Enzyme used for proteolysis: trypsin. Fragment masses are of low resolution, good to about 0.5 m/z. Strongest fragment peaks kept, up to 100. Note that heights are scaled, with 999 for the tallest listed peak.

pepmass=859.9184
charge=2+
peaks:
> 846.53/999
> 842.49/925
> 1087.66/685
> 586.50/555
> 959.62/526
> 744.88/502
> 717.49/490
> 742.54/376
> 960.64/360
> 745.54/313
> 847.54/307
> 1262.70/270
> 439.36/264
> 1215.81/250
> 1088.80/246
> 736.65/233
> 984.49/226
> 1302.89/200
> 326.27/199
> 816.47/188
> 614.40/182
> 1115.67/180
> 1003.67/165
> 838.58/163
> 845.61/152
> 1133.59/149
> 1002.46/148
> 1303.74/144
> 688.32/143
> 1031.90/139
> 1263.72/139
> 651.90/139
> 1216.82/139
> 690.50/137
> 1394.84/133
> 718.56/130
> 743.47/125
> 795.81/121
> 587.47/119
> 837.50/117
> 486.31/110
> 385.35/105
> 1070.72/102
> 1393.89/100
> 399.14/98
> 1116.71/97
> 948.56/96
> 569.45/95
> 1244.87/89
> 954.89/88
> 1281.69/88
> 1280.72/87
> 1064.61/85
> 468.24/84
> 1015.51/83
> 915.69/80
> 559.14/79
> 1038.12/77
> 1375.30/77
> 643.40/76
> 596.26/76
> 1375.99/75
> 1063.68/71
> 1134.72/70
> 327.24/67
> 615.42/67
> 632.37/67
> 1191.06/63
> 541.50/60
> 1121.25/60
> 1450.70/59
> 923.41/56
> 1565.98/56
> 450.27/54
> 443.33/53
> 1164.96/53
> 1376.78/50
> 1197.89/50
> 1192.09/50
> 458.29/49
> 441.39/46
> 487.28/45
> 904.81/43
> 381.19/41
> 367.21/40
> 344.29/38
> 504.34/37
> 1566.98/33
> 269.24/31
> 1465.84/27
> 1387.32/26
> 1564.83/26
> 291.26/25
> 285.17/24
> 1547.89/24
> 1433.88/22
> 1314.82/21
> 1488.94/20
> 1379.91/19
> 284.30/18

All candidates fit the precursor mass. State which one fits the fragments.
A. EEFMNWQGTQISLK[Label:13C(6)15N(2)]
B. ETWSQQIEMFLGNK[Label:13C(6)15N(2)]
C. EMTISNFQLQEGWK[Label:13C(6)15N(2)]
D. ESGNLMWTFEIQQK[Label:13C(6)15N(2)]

Choice B, ETWSQQIEMFLGNK[Label:13C(6)15N(2)].

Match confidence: almost certain, 99%
Peaks accounted for:
269.24,y2
326.27,y3
439.36,y4
586.50,y5
717.49,y6
846.53,y7
959.62,y8
1087.66,y9
1215.81,y10
1302.89,y11
651.90,y11++
1488.94,y12
744.88,y12++
504.34,b4
632.37,b5
1002.46,b8
1133.59,b9
1280.72,b10
1393.89,b11
1450.70,b12
1564.83,b13
569.45,y5-NH3
1070.72,y9-NH3
486.31,b4-H2O
614.40,b5-H2O
742.54,b6-H2O
984.49,b8-H2O
1115.67,b9-H2O
1262.70,b10-H2O
1433.88,b12-NH3
1547.89,b13-NH3
587.47,y5 13C
718.56,y6 13C
847.54,y7 13C
960.64,y8 13C
1088.80,y9 13C
1116.71,b9-H2O 13C
1134.72,b9 13C
1216.82,y10 13C
1263.72,b10-H2O 13C
1281.69,b10 13C
1303.74,y11 13C